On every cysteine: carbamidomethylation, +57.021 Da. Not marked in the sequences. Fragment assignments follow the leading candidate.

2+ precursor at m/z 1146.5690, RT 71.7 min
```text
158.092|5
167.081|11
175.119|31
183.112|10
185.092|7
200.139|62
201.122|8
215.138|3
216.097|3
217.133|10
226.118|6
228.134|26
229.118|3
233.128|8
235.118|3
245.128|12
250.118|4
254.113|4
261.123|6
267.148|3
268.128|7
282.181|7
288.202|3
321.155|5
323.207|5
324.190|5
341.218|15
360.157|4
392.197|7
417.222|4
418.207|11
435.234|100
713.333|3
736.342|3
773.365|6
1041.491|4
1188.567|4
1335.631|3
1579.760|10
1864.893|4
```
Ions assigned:
m/z 175.119: y1
m/z 435.234: y3
m/z 1041.491: y8
m/z 1188.567: y9
m/z 1335.631: y10
m/z 1579.760: y12
m/z 1864.893: y15
m/z 228.134: b2
m/z 341.218: b3
m/z 158.092: y1-NH3
m/z 321.155: y2-NH3
m/z 417.222: y3-H2O
m/z 418.207: y3-NH3
m/z 323.207: b3-H2O
m/z 324.190: b3-NH3
m/z 200.139: a2
m/z 167.081: internal SP-H2O
m/z 183.112: internal LS-H2O
m/z 185.092: internal SP
m/z 201.122: internal LS
m/z 215.138: internal TL
m/z 216.097: internal NT
m/z 217.133: internal PF-CO
m/z 233.128: internal PY-CO
m/z 245.128: internal PF
m/z 261.123: internal PY
m/z 392.197: internal PFF
Shortlist:
* NLLSPSTPFFFNTLYDPYR (prob. 0.99)
PTMs: none | Precursor error: -1.2 ppm | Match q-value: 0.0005 | Measured neutral mass: 2291.123 Da

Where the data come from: Digestion of the proteins employed trypsin. Fragmentation technique: HCD.